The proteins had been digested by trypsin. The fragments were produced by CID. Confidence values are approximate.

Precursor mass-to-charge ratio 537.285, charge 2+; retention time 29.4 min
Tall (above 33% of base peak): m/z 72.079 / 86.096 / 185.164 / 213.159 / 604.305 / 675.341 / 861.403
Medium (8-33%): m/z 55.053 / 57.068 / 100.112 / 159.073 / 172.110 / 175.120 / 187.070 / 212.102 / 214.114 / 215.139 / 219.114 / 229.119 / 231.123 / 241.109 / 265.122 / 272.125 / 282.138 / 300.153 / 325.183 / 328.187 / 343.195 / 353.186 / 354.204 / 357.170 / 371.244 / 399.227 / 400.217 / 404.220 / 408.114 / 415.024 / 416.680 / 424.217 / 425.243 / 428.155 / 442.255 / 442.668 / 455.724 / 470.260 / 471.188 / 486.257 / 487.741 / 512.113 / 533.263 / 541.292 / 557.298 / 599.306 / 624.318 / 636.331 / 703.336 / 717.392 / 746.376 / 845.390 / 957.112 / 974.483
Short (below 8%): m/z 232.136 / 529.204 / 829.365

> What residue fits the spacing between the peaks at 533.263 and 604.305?
For a gap of 71.042, the match is alanine (A), with residue mass 71.037.

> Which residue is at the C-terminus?
Arginine, written R.

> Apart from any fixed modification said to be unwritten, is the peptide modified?
No, there is none to report.

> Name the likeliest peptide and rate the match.
VLDAAAEATGR [0.99]

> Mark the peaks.
72.079 imm(V); 86.096 imm(L/I); 175.120 y1; 185.164 a2; 187.070 int(DA); 213.159 b2; 229.119 int(LD); 232.136 y2; 272.125 int(AAE); 300.153 int(LDA); 328.187 b3; 399.227 b4; 404.220 y4; 470.260 b5; 487.741 y10²⁺; 533.263 y5; 541.292 b6; 604.305 y6; 675.341 y7; 746.376 y8; 861.403 y9; 974.483 y10

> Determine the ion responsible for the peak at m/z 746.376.
The ion observed at m/z 746.376 is y8. It represents the last 8 residues (AAAEATGR), charge 1+.

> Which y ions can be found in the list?
y1, y2, y4, y5, y6, y7, y8, y9 and y10.